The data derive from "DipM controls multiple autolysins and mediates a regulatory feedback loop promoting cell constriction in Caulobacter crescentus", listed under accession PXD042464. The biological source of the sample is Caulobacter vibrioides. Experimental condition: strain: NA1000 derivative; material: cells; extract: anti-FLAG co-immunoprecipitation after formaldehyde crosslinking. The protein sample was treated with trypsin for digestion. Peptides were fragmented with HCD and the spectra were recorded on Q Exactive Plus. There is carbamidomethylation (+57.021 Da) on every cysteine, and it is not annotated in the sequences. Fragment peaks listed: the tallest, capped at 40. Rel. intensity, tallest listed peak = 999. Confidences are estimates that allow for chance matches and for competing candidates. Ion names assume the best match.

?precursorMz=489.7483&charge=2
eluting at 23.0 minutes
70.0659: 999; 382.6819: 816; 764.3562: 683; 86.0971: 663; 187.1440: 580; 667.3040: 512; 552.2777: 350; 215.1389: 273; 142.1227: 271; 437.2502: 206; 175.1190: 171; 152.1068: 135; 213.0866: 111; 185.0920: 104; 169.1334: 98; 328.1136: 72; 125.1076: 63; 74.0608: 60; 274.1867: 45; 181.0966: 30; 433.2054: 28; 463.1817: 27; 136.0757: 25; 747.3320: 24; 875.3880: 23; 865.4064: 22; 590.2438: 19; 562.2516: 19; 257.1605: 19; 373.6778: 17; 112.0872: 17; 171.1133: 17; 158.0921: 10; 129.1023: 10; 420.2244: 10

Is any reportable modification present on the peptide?
None to report.

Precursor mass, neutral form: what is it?
With 1.00728 as the proton mass, (m/z − 1.00728) × 2 = 977.482 Da.

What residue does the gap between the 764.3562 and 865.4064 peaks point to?
The residue matching the gap of 101.0502 is threonine (T), residue mass 101.0477.

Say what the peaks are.
y(1) +R: 175.1190
y(2) +V: 274.1867
y(3) +Y: 437.2502
y(4) +D: 552.2777
y(5) +D: 667.3040
y(6) +P: 764.3562
y(6)(2+): 382.6819
y(7) +T: 865.4064
y(7)(2+): 433.2054
b(2) +LT: 215.1389
y(1)-17: 158.0921
y(2)-17: 257.1605
y(3)-17: 420.2244
y(6)-17: 747.3320
y(6)-18(2+): 373.6778
a(2): 187.1440
int PD-28: 185.0920
int PD: 213.0866
int PDD: 328.1136
int PDDYV: 590.2438
imm P: 70.0659
imm T: 74.0608
imm L/I: 86.0971
imm R-17: 112.0872
imm Y: 136.0757

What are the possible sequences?
- LTPDDYVR, 0.99

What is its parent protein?
Soluble lytic murein transglycosylase SdpA (sdpA, A0A0H3C7P1), residues 201 to 208.

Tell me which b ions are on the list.
b2.

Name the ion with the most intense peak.
The peak at m/z 70.0659 is assigned to imm P, which represents the immonium ion of proline.